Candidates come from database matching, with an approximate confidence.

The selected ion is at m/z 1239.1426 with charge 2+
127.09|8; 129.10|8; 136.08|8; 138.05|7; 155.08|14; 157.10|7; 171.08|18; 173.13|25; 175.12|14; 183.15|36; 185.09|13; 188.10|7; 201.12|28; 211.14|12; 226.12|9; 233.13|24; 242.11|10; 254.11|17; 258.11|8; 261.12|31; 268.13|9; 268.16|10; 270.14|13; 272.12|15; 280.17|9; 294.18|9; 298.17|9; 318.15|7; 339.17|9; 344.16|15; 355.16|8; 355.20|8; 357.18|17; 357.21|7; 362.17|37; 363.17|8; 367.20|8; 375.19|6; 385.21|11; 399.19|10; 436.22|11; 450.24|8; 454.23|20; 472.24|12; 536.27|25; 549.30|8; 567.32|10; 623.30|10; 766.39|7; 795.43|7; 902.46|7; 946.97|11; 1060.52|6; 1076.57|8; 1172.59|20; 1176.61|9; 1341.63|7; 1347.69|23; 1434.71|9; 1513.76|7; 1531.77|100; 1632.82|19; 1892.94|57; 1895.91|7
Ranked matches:
- TVSSPIPYTPSPSSSRPISPGLSY, 0.90
Modified residues: none | Chemical formula: C111H173N27O37 | Calculated monoisotopic mass: 2476.2486 Da | Precursor error: +8.9 ppm | Share of listed intensity explained: 75% | Backbone bonds with an ion: 11 of 23 | Measured neutral mass: 2476.271 Da
Fragment assignments:
127.09|8 = internal-PG-CO; 129.10|8 = ?; 136.08|8 = immonium Y; 138.05|7 = ?; 155.08|14 = internal-PG; 157.10|7 = internal-SP-CO; 171.08|18 = ?; 173.13|25 = a2; 175.12|14 = ?; 183.15|36 = internal-PI-CO; 185.09|13 = internal-SP; 188.10|7 = ?; 201.12|28 = b2; 211.14|12 = internal-PI; 226.12|9 = ?; 233.13|24 = internal-PY-CO; 242.11|10 = internal-SPG; 254.11|17 = internal-SSP-H2O; 258.11|8 = ?; 261.12|31 = internal-PY; 268.13|9 = ?; 268.16|10 = internal-PGL; 270.14|13 = b3-H2O; 272.12|15 = internal-SSP; 280.17|9 = internal-SPI-H2O; 294.18|9 = ?; 298.17|9 = internal-SPI; 318.15|7 = ?; 339.17|9 = ?; 344.16|15 = internal-PYT-H2O; 355.16|8 = ?; 355.20|8 = internal-ISPG; 357.18|17 = b4-H2O; 357.21|7 = ?; 362.17|37 = internal-PYT; 363.17|8 = ?; 367.20|8 = ?; 375.19|6 = b4; 385.21|11 = internal-SSPI; 399.19|10 = ?; 436.22|11 = ?; 450.24|8 = ?; 454.23|20 = b5-H2O; 472.24|12 = b5; 536.27|25 = y5; 549.30|8 = ?; 567.32|10 = b6-H2O; 623.30|10 = y6; 766.39|7 = y15++; 795.43|7 = ?; 902.46|7 = ?; 946.97|11 = y18++; 1060.52|6 = ?; 1076.57|8 = y10; 1172.59|20 = ?; 1176.61|9 = ?; 1341.63|7 = ?; 1347.69|23 = y13; 1434.71|9 = y14; 1513.76|7 = y15-H2O; 1531.77|100 = y15; 1632.82|19 = y16; 1892.94|57 = y18; 1895.91|7 = ?

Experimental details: The sample was prepared from Homo sapiens. The data were collected using HCD fragmentation.